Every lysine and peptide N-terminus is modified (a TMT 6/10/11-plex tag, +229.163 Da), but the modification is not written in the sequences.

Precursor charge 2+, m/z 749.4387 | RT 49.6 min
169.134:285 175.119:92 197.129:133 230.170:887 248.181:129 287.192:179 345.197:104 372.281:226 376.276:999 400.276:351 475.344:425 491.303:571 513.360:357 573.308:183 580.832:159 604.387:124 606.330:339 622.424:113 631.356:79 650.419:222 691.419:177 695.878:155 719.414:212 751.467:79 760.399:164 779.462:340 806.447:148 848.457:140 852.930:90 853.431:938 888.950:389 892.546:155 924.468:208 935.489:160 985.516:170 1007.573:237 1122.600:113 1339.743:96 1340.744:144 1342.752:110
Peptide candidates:
* GILHELDDK	confident
Elemental formula: C61[13C]8H114N14[15N]2O20
Calculated mass: 1496.8604 Da
Precursor mass error: +1.6 ppm
Explained intensity: 56%
Backbone bonds with an ion: 8 of 8
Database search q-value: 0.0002
Organism: Drosophila melanogaster
Stretches of unproven order: none
Peak identities:
169.134 285 none
175.119 92 none
197.129 133 none
230.170 887 intact tag
248.181 129 none
287.192 179 b1
345.197 104 none
372.281 226 a2
376.276 999 y1
400.276 351 b2
475.344 425 none
491.303 571 y2
513.360 357 b3
573.308 183 none
580.832 159 none
604.387 124 none
606.330 339 y3
622.424 113 a4
631.356 79 none
650.419 222 b4
691.419 177 none
695.878 155 none
719.414 212 y4
751.467 79 a5
760.399 164 none
779.462 340 b5
806.447 148 none
848.457 140 y5
852.930 90 none
853.431 938 none
888.950 389 none
892.546 155 b6
924.468 208 none
935.489 160 none
985.516 170 y6
1007.573 237 b7
1122.600 113 b8
1339.743 96 none
1340.744 144 none
1342.752 110 none

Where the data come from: The sample was obtained from Drosophila melanogaster. The sample: run type: fraction series; strain: w1118; material: thorax (skeletal muscle), male; mixed conditions: age 1 week and 8 weeks; fraction: 15. Digested with trypsin. Measured on Orbitrap Fusion (HCD).